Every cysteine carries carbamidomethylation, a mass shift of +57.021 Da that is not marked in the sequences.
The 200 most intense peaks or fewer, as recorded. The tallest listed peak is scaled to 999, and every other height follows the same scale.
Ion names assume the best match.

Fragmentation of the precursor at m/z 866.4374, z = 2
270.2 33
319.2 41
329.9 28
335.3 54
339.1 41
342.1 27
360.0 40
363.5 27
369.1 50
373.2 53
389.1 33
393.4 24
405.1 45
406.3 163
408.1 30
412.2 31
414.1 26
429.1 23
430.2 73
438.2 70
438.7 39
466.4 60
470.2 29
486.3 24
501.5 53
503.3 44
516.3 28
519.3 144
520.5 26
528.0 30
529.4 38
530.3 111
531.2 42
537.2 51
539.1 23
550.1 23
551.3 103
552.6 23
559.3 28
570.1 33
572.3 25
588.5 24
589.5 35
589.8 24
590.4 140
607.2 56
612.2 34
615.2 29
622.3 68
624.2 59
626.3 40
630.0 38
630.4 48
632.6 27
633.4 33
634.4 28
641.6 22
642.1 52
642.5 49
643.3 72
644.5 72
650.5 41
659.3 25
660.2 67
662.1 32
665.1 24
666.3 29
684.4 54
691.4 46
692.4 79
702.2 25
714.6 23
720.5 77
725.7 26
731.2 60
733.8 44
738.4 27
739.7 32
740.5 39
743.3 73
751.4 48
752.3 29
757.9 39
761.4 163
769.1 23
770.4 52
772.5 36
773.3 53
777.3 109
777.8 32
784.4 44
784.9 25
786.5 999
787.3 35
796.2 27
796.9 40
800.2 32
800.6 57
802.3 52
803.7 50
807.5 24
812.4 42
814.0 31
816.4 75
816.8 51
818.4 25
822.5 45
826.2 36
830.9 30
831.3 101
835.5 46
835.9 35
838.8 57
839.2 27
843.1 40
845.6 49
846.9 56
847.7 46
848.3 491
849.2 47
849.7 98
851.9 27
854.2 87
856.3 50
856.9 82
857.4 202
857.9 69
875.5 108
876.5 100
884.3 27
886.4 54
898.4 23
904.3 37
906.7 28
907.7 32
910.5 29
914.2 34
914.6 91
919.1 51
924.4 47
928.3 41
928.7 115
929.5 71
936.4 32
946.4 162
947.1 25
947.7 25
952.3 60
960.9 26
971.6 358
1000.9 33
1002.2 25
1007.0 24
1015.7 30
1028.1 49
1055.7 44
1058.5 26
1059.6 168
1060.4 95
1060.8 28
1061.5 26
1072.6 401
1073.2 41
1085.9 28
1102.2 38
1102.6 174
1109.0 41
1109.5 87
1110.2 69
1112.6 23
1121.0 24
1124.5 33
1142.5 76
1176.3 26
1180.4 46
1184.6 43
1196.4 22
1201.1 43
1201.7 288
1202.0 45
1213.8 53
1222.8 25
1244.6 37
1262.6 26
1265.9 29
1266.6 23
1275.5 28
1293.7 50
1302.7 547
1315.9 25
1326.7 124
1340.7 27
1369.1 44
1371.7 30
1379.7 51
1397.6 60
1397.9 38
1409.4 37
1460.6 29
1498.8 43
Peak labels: 335.3 [y3], 406.3 [y4], 519.3 [y5], 590.4 [y6], 786.5 [y8], 914.6 [y9], 971.6 [y10], 1072.6 [y11], 1201.7 [y12], 1302.7 [y13], 831.3 [y17(2+)], 430.2 [b5], 660.2 [b7], 761.4 [b8], 818.4 [b9], 946.4 [b10], 1142.5 [b12], 1326.7 [b14], 743.3 [b8-18], 1379.7 [b15-18], 503.3 [a6], 857.4 [prec-18(2+)], 520.5 [y5+i], 787.3 [y8+i]
Proposed peptide: ASGDVTETGQPVALATSK - 0.99
Molecular formula: C72H122N20O29 | Monoisotopic mass: 1730.8687 Da | Precursor mass error: -4.9 ppm | Cleavages seen: 11 of 17 | Observed mass: 1730.860 Da | Stretches of unproven order: S2-V5, P11-V12, T16-K18

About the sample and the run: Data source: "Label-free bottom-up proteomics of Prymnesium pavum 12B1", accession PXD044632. The sample comes from Prymnesium parvum. Sample details: strain: 12B1; material: lyophilized cell pellet; extract: tryptic peptides (urea/SDS lysate). Protein digestion was performed with trypsin. These are CID spectra acquired on Orbitrap Fusion. Fragment tolerance: 0.5 m/z.